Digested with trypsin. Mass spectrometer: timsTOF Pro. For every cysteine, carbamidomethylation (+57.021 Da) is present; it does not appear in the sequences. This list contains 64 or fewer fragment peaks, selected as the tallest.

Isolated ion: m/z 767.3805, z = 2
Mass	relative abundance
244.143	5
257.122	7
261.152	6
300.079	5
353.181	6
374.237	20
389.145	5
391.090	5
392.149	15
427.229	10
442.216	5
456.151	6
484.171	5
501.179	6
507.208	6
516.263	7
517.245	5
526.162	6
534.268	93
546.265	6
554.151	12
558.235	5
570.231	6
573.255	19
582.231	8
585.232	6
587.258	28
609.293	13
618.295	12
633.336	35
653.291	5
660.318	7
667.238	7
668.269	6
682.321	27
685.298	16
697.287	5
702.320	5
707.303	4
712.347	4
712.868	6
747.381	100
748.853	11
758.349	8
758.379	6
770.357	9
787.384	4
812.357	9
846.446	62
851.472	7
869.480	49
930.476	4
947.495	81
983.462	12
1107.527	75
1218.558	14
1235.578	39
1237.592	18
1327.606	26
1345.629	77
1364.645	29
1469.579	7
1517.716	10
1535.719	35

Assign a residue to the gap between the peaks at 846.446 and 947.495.
A residue mass of 101.048, that of threonine (T), matches the observed gap of 101.049.

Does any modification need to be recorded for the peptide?
Nope.

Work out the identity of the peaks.
257.122,int QQ
261.152,y2
374.237,y3
427.229,b4
517.245,y4-NH3
534.268,y4
570.231,b5-NH3
587.258,b5
609.293,y10-H2O^2+
618.295,y10^2+
633.336,y5
682.321,y11^2+
747.381,y6
758.379,parent-H2O^2+
770.357,b7-NH3
787.384,b7
846.446,y7
930.476,y8-NH3
947.495,y8
983.462,b9-NH3
1107.527,y9
1218.558,y10-NH3
1235.578,y10
1345.629,y11-H2O

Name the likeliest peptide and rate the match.
GLQQCTVNVCLNK
Match probability: 99%

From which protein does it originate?
EGF-like domain-containing protein (GSONMT00012278001, A0A060X6I7, Oncorhynchus mykiss), residues 780 to 792; the same sequence is also encoded elsewhere (other genes: 2).

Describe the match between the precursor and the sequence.
+1.6 ppm, based on a calculated m/z of 767.3792.

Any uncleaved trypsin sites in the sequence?
Zero.